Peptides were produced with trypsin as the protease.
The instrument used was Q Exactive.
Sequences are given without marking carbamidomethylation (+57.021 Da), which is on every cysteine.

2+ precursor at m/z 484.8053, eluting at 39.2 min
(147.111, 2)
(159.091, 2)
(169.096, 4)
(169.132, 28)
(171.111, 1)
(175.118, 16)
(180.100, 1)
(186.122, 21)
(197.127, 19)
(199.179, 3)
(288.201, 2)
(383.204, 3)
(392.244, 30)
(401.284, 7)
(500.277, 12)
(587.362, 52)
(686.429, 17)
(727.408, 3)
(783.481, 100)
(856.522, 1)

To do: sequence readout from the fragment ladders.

Converting the precursor at m/z 484.8053 (2+) to neutral mass gives 967.596 Da.

y ladder as read from the C-terminus, with water plus a proton (19.018) as the base:
y1 175.118: +156.100 = R
y2 288.201: +113.083 = L/I
y3 401.284: +113.083 = L/I
y4 587.362: +186.078 = W
y5 686.429: +99.067 = V
y6 783.481: +97.052 = P
Remaining mass between the last y ion and MH+: 185.12 = a mass that would fit G + K

Result: <gap 185.12>PVWLLR, incomplete where a mass is shown. I and L are not distinguished.

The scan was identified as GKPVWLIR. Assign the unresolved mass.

- GK: calculated 185.116, observed 185.12
Peptide mass: 967.597 Da (calculated).

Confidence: almost certain
Ions assigned: 159.091 is imm W | 169.096 is b2-NH3 | 169.132 is internal PV-CO | 175.118 is y1 | 186.122 is b2 | 197.127 is internal PV | 288.201 is y2 | 383.204 is internal PVW | 392.244 is y6++ | 401.284 is y3 | 587.362 is y4 | 686.429 is y5 | 783.481 is y6